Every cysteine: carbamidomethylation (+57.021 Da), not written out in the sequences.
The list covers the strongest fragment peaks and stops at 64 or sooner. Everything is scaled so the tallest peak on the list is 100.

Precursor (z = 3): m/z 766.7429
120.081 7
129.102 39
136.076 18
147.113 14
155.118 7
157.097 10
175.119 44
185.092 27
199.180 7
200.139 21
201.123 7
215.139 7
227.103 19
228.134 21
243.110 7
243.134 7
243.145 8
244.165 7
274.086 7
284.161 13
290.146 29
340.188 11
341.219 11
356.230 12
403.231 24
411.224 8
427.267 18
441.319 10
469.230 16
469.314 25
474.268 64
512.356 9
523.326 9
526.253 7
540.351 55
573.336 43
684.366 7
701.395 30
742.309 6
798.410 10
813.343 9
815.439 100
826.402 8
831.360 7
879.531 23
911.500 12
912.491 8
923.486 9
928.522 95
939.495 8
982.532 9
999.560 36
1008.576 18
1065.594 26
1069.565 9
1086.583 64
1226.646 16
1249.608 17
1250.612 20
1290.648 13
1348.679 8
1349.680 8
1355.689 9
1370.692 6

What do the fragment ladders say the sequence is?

From precursor m/z 766.7429 and charge 3+, the neutral mass comes to 2297.207 Da.

With water plus a proton (19.018) as the starting point, the y ladder from the C-terminus reads:
y1 175.119: +156.101 = R
y2 290.146: +115.027 = D
y3 403.231: +113.085 = L/I
y4 474.268: +71.037 = A
y5 573.336: +99.068 = V
y6 701.395: +128.059 = Q
y7 815.439: +114.044 = N
y8 928.522: +113.083 = L/I
y9 999.560: +71.038 = A
y10 1086.583: +87.023 = S
y12 1290.648: +204.065 = a gap, perhaps G + M(+15.99)
What remains between the final y ion and the whole peptide (MH+)? 1007.57 = a stretch of undetermined residues

b ladder, starting at 1.007 for a proton, read from the N-terminus:
b2 243.145: +242.138 = a gap, perhaps E + L/I, or K + N
b3 356.230: +113.085 = L/I
b4 469.314: +113.084 = L/I
b5 540.351: +71.037 = A
b 879.531: +339.180 = a stretch of undetermined residues
b 1008.576: +129.045 = E
b 1065.594: +57.018 = G
b 1370.692: +305.098 = a stretch of undetermined residues

Given the precursor mass, the b ion at 1065.594 and the y ion at 1086.583 break bonds that are 147.04 apart: M(+15.99)

That gives (242.138 Da)LLA(339.180 Da)EGM(+15.99)SALNQVALDR; these steps do not settle the rest. Any L could be I.

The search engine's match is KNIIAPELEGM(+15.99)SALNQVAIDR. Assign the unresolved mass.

242.138: KN, 242.138 by calculation
339.180: PEL, 339.179 by calculation
Its calculated mass is 2297.205 Da, and the precursor gives 2297.207.

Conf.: very strong, 99%
What each peak is: y7 at 815.439; y8 at 928.522; y10 at 1086.583; y4 at 474.268; b5 at 540.351; y1 at 175.119; y5 at 573.336; y9 at 999.560; y6 at 701.395; y2 at 290.146; b10 at 1065.594; b4 at 469.314; y3 at 403.231; b8 at 879.531; internal-NI at 228.134; internal-NI-CO at 200.139; internal-PE at 227.103; b9 at 1008.576; y12-CH4SO at 1226.646; internal-PELE at 469.230; y12 at 1290.648; b3 at 356.230; y8-NH3 at 911.500; internal-NII at 341.219; internal-PEL at 340.188; a4 at 441.319; y7-NH3 at 798.410; b5-NH3 at 523.326; y13-CH4SO at 1355.689; y10-NH3 at 1069.565; a5 at 512.356; y9-NH3 at 982.532; internal-IAPE at 411.224; y8-NH3 isotope at 912.491; b18-H2O++ at 939.495; b2 at 243.145; internal-EL-CO at 215.139; y6-NH3 at 684.366; internal-NQ at 243.110; internal-EL at 243.134; internal-PELEG at 526.253; b13 at 1370.692